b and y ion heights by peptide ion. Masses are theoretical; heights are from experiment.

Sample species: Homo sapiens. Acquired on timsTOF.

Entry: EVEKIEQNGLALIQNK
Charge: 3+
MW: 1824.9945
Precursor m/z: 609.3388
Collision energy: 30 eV
peak_mz	height	label
251.653	370	y4++
358.161	211	b3
389.214	999	y3
502.298	676	y4
514.256	431	b9++
570.798	207	b10++
606.317	323	b11++
615.382	374	y5
662.859	326	b12++
686.420	221	y6
734.928	146	y13++
799.504	129	y7
1027.505	143	b9
1211.627	65	b11

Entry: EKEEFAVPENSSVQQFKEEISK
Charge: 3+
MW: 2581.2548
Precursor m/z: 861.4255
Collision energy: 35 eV
peak_mz	height	label
347.229	588	y3
618.335	424	y10++
674.307	444	b12++
723.841	522	b13++
733.409	398	y6
734.336	320	b6
833.404	411	b7
875.436	464	y15++
880.477	411	y7
924.971	561	y16++
960.489	999	y17++
1034.023	483	y18++
1098.545	646	y19++
1118.524	346	b19++
1136.595	255	y9
1163.066	137	y20++
1235.663	72	y10

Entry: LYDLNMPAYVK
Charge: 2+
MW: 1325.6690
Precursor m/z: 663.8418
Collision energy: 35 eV
peak_mz	height	label
277.155	694	b2
392.182	723	b3
480.282	730	y4
505.266	475	b4
577.334	999	y5
708.375	248	y6
750.349	602	b6
822.418	581	y7
935.502	347	y8
1050.529	531	y9
1213.592	432	y10

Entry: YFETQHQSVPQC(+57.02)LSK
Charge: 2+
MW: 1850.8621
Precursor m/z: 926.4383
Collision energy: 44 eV
peak_mz	height	label
507.260	379	y4
732.371	721	y6
806.347	873	b6
918.471	291	y8
934.405	999	b7
1021.437	392	b8
1046.530	683	y9
1120.506	139	b9
1311.647	531	y11
1412.695	468	y12

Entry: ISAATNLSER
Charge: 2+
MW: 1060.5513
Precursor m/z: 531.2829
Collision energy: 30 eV
peak_mz	height	label
391.194	360	y3
504.278	58	y4
618.321	470	y5
719.368	563	y6
790.405	366	y7
861.442	476	y8
948.474	999	y9

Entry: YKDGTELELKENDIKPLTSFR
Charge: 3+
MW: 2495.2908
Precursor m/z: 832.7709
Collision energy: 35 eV
peak_mz	height	label
292.166	911	b2
407.193	775	b3
409.219	823	y3
424.753	559	y7++
481.295	551	y8++
510.267	536	y4
565.262	480	b5
660.351	807	y11++
694.304	416	b6
710.851	536	b12++
720.404	663	y6
724.399	352	y12++
768.365	839	b13++
780.941	631	y13++
807.388	559	b7
824.907	424	b14++
845.462	999	y14++
848.499	431	y7
888.954	551	b15++
902.004	903	y15++
936.431	623	b8
961.583	400	y8
966.525	400	y16++
1045.560	655	y18++
1049.515	312	b9
1103.073	471	y19++
1190.653	456	y10
1420.695	320	b12

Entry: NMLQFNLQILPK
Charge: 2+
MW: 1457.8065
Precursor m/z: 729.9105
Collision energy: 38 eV
peak_mz	height	label
244.166	656	y2
246.091	431	b2
357.250	999	y3
359.175	774	b3
470.334	562	y4
487.233	593	b4
598.392	475	y5
711.476	506	y6
748.345	350	b6
825.519	986	y7
861.429	194	b7
972.588	406	y8
989.487	162	b8
1100.646	331	y9
1213.730	506	y10

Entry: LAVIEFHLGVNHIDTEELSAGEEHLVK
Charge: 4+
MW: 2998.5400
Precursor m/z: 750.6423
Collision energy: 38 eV
peak_mz	height	label
185.128	353	b2
359.265	559	y3
397.281	123	b4
441.738	312	y8++
485.254	415	y9++
496.324	200	y4
625.367	553	y5
665.867	481	b12++
673.392	215	b6
722.409	282	b13++
754.409	400	y6
779.922	312	b14++
810.451	328	b7
811.431	502	y7
830.446	492	b15++
835.418	236	y15++
882.468	405	y8
894.968	625	b16++
903.947	640	y16++
923.535	123	b8
959.489	999	b17++
960.969	261	y17++
969.500	610	y9
1039.013	251	y19++
1079.625	343	b10
1082.584	190	y10
1164.085	307	y21++
1193.668	97	b11
1252.619	266	b23++

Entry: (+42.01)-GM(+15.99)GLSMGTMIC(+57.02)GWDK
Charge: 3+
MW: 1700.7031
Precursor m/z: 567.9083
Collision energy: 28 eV
peak_mz	height	label
262.140	830	y2
389.681	972	y6++
448.219	999	y3
505.241	508	y4
665.271	518	y5
778.355	419	y6
909.396	598	y7